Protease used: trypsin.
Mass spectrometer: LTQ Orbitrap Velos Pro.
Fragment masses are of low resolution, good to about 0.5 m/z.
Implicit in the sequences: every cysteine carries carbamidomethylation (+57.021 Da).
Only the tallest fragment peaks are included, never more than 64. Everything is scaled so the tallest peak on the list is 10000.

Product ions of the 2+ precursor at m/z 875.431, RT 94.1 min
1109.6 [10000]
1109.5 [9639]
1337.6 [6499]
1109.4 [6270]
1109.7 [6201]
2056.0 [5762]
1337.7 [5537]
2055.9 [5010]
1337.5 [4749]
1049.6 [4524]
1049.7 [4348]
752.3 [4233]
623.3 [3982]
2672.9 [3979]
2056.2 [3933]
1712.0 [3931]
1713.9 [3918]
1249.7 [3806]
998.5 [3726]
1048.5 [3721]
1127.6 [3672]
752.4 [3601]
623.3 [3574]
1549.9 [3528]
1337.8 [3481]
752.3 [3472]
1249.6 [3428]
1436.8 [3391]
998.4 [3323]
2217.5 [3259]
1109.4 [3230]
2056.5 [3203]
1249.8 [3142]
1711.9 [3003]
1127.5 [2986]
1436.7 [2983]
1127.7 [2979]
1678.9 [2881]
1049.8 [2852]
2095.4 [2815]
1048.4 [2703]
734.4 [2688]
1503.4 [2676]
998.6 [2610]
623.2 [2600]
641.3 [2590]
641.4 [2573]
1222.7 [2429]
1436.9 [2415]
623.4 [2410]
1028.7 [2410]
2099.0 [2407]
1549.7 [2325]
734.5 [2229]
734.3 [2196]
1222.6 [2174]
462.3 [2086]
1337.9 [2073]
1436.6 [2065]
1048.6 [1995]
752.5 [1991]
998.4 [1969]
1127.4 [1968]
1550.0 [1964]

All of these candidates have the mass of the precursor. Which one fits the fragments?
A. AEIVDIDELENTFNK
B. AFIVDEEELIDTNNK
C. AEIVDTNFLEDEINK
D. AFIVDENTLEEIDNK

Choice A (AEIVDIDELENTFNK). Compare the matched b and y ions: 11 for A, 1 for B, 5 for C and 1 for D.

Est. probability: 0.99
Assigned peaks:
mz,ion
623.3,y5+
641.3,b6+
734.4,y6-H2O+
752.3,y6+
998.5,b9+
1109.6,y9+
1127.6,b10+
1222.7,y10+
1337.6,y11+
1436.8,y12+
1549.9,y13+
1678.9,y14+